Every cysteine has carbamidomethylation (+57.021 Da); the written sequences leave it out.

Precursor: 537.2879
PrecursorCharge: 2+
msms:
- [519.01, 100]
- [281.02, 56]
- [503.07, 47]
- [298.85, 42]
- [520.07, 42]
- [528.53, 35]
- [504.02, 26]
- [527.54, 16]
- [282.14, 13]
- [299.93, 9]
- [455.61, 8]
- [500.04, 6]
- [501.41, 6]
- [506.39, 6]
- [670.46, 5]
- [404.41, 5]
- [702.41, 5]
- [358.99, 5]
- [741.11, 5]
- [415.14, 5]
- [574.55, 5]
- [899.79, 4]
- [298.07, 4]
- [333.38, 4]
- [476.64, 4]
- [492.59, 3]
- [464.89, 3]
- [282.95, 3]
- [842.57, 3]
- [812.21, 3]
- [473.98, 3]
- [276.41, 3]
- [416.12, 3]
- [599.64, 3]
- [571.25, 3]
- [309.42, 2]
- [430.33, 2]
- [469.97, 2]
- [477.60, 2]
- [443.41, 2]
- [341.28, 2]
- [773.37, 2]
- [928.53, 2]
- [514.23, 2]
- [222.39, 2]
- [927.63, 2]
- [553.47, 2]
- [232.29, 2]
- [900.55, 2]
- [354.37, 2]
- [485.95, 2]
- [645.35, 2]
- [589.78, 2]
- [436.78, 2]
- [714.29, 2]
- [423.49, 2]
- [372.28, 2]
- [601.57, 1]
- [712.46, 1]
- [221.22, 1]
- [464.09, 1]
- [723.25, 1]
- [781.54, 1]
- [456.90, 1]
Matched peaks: 333.38 -> y_3 +TGR, 404.41 -> y_4 +A, 503.07 -> y_5 +V, 574.55 -> y_6 +A, 702.41 -> y_8 +GA, 571.25 -> b_8, 670.46 -> b_9 +V, 842.57 -> b_11 +AT, 528.53 -> parent-H2O^2+
Assignment: SAAAAGAAVATGR (99%)
Modifications: none; Formula: C43H76N16O16; Theoretical neutral mass: 1072.5625 Da; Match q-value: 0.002; Protein: Glucoamylase (M408DRAFT_328496, A0A0C2WVD7); Organism: Serendipita vermifera; Neutral mass: 1072.561 Da; Specificity: one end was not made by the enzyme

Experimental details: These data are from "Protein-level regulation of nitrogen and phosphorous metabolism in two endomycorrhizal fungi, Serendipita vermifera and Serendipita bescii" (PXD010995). Sample species: Serendipita vermifera MAFF 305830. The sample: method: 2D LC-MS/MS, LTQ Orbitrap. Digested with trypsin. Fragment tolerance: 0.5 m/z.